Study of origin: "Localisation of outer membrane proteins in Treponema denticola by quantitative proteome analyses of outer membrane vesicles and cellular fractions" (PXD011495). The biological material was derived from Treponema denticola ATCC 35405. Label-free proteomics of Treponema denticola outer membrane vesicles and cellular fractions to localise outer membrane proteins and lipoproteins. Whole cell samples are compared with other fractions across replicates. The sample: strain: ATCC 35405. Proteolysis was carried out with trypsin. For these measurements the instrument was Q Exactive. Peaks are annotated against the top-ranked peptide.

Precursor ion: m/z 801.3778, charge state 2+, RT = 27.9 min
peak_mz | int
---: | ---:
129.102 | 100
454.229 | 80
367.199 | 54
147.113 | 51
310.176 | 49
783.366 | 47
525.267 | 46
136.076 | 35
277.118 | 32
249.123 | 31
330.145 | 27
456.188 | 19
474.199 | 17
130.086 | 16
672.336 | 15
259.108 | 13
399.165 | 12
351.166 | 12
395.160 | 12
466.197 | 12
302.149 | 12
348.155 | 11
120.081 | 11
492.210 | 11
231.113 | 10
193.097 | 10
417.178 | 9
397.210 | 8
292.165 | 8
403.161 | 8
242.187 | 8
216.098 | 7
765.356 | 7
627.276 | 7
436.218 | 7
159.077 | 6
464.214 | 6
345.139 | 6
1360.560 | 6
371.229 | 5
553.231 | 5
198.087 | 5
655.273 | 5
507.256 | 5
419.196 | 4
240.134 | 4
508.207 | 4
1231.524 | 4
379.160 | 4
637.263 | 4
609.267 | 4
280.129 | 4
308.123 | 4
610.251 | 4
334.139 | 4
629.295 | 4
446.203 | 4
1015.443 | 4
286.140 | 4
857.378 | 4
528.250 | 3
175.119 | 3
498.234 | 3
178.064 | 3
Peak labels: y1 +K 147.113, y2 +Y 310.176, y3 +S 397.210, y4 +M 528.250, y5 +T 629.295, y7 +NN 857.378, y9 +SA 1015.443, y11 +TD 1231.524, y12 +E 1360.560, b2 +LK 242.187, b3 +E 371.229, y1-H2O 129.102, y1-NH3 130.086, y2-H2O 292.165, immonium Y 136.076
Peptide matches:
#1 LKETDSANNTMSYK: firm
Mods: none
Theoretical neutral mass: 1600.7403 Da
Mass error: +0.5 ppm
Backbone bonds with an ion: 9 of 13
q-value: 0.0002
From protein: YD repeat protein (TDE_1558, Q73MF0)
Protein positions: 2223-2236
Taxon: Treponema denticola
Observed mass: 1600.741 Da
Order not fixed by the main ion series: L1-K2, T4-D5, S6-A7